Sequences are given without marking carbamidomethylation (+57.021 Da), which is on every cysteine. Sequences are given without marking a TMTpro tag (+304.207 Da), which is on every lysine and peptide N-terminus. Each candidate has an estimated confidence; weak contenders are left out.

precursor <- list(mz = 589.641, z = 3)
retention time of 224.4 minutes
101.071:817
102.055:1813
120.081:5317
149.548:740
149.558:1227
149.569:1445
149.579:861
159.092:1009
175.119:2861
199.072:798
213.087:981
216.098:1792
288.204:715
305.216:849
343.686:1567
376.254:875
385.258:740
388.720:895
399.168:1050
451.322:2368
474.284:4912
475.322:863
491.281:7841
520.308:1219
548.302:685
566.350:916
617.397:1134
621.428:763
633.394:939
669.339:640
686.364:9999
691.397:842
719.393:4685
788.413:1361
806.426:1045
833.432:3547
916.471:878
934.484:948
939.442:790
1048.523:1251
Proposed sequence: ADVESQFPDWIR
Match confidence: 99%
Next best: none
PTMs: only the fixed ones | Molecular formula: C74[13C]7H120N18[15N]2O24 | Cleavages seen: 9 of 11 | Species: Mus musculus | Stretches of unproven order: V3-E4, P8-D9
Peaks accounted for:
- y1, 175.12
- y2, 288.20
- y3, 474.28
- y5, 686.36
- y5(2+), 343.69
- y6, 833.43
- y8, 1048.52
- b1, 376.25
- b2, 491.28
- b4, 719.39
- b5, 806.43
- b6, 934.48
- y5-17, 669.34
- b5-18, 788.41
- b6-18, 916.47
- a4, 691.40
- internal PD, 213.09
- internal SQ, 216.10
- internal PDW, 399.17
- imm Q, 101.07
- imm E, 102.06
- imm F, 120.08
- imm W, 159.09
- whole tag, 305.22

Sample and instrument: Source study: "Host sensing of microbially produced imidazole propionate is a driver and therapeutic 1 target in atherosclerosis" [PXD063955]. Sample from Mus musculus. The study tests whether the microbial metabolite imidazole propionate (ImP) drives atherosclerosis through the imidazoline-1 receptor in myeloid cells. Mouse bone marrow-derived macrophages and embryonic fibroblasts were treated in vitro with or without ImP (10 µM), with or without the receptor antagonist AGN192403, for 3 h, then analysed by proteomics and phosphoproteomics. The sample was digested using trypsin. Acquisition: HCD on Orbitrap Fusion.